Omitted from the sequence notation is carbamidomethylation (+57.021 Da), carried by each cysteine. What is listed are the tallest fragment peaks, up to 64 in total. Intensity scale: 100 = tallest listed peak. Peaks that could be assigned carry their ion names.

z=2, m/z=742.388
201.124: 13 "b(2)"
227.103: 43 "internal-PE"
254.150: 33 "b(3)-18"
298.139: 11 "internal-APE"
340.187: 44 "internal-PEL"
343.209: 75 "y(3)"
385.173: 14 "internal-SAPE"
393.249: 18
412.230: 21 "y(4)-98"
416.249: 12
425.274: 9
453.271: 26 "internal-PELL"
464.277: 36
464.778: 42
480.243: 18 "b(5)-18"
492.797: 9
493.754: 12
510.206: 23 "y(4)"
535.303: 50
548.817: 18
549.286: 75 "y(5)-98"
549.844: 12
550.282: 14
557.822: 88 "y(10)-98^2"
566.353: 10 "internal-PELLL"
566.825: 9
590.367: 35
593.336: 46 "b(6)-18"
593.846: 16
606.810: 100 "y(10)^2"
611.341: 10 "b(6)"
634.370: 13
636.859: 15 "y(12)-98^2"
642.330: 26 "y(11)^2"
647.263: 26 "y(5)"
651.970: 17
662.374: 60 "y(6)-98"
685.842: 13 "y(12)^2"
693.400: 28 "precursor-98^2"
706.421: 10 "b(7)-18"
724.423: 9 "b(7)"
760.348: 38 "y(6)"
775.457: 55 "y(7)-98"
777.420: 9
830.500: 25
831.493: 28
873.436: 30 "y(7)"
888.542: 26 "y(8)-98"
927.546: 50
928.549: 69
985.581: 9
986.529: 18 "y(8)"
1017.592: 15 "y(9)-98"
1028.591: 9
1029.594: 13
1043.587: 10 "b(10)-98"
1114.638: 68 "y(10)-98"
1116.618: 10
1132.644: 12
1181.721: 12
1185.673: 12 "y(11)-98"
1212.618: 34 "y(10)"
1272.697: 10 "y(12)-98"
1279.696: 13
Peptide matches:
1. ISAPELLLHS(ph)PAR, 99%
Chemical formula: C63H107N18O21P
Bonds covered: 9 of 12
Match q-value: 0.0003
Protein's organism: Homo sapiens
Residues the ladder does not order: P4-E5, P11-R13

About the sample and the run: Derived from Homo sapiens. Sample details: strain: Jurkat (CD22BBz CAR clone) co-incubated with NALM6; material: cells; time: 15 min co-incubation; extract: phosphopeptides (TiO2 and Fe-NTA enrichment); fraction: high pH fraction 5. The proteins were cleaved with trypsin. How were the spectra acquired? On Q Exactive HF-X, using HCD.